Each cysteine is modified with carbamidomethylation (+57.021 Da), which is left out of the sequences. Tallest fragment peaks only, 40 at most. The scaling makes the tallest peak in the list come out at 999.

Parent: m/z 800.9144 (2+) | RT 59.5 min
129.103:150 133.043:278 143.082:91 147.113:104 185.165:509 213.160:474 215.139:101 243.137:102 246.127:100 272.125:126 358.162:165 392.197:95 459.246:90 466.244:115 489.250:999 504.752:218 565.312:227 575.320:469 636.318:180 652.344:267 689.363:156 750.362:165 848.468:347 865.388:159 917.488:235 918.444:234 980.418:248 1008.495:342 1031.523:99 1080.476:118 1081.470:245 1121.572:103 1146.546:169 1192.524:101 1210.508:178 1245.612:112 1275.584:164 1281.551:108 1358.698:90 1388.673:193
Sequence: IVLEDINDNPPSFK
Confidence: 99%
Modifications: none | Molecular formula: C72H113N17O24 | Calculated monoisotopic mass: 1599.8144 Da | Matched intensity: 36% | Protein match: Cadherin-related family member 5 isoform X1 (cdhr5b, A0A8M6YYJ8) | Location: 116-129 | Observed mass: 1599.814 Da | Order not fixed by the main ion series: I1-V2, I6-D8, P10-F13
What each peak is: 185.165 is a2, 213.160 is b2, 575.320 is y5, 1008.495 is b9-H2O, 1388.673 is y12, 1146.546 is y10, 358.162 is int(LED), 1275.584 is y11, 689.363 is y6, 129.103 is y1-H2O, 147.113 is y1, 1031.523 is y9
Probably mixed in: INTHVSPVCLAETNDNFPGGMK (3+, m/z 801.05): 392.197 is y4, 466.244 is b4, 489.250 is y5, 565.312 is b5, 636.318 is y6, 652.344 is b6, 750.362 is y7, 848.468 is b8, 865.388 is y8, 1080.476 is y10

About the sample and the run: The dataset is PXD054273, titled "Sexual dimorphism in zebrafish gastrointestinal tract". Sample species: Danio rerio. Experimental condition: material: gastrointestinal tract. Digestion protease: trypsin. Spectra were acquired by HCD fragmentation; the instrument was Q Exactive HF.